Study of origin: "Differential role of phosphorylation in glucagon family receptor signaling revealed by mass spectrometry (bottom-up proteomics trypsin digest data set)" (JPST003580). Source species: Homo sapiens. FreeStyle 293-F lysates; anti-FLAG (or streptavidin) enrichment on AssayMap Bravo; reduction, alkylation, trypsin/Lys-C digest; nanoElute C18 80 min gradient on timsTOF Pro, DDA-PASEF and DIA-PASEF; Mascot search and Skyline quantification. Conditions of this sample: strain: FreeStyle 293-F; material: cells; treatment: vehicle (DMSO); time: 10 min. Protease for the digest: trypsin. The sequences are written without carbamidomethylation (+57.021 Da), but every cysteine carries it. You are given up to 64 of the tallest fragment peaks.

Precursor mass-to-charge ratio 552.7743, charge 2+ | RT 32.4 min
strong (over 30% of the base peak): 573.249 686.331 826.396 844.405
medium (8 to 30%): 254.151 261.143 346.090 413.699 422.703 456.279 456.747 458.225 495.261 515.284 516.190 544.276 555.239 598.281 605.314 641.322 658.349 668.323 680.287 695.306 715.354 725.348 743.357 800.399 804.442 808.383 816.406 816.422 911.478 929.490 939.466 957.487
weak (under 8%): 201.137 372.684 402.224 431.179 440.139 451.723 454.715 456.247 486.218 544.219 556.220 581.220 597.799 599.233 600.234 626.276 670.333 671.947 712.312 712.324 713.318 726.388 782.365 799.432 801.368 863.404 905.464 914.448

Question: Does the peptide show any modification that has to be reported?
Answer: Negative.

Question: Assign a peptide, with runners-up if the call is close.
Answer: KVDDDLGTIE - 0.99

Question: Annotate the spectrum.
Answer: 261.143 (y2), 346.090 (int(DDD)), 413.699 (b8-H2O 2+), 422.703 (b8 2+), 458.225 (b4), 555.239 (b5-H2O), 556.220 (b5-NH3), 573.249 (b5), 668.323 (b6-H2O), 686.331 (b6), 725.348 (b7-H2O), 743.357 (b7), 816.406 (a8), 826.396 (b8-H2O), 844.405 (b8), 929.490 (a9), 939.466 (b9-H2O), 957.487 (b9)

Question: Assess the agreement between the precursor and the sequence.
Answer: The error is -0.5 ppm relative to the theoretical m/z of 552.7746.

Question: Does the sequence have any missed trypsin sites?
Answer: missed=1; after K1.

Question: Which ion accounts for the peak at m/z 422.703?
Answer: m/z 422.703 is b8 2+: the first 8 residues (KVDDDLGT), charge 2+.

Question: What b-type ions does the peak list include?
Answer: b4, b5, b6, b7, b8 and b9.